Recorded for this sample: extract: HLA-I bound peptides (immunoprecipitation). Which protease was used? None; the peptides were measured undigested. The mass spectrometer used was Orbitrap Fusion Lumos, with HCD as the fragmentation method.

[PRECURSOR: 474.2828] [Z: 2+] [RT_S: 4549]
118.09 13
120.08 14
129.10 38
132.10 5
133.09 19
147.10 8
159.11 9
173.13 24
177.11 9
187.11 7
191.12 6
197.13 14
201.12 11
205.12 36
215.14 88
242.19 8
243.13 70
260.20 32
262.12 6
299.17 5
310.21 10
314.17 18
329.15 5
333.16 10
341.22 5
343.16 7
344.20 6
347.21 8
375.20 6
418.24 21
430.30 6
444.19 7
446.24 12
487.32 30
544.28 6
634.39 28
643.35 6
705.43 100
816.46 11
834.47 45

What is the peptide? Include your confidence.
LEAFGGLKL (0.99)

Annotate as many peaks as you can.
120.08 imm. F; 132.10 y1; 215.14 a2; 242.19 y2-H2O; 243.13 b2; 260.20 y2; 262.12 internal FGG; 314.17 b3; 333.16 internal AFGG; 375.20 internal FGGL; 430.30 y4; 487.32 y5; 634.39 y6; 705.43 y7; 816.46 b8; 834.47 y8

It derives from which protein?
Hydroxymethylglutaryl-CoA synthase, mitochondrial (HMGCS2, P54868), residues 335 to 343.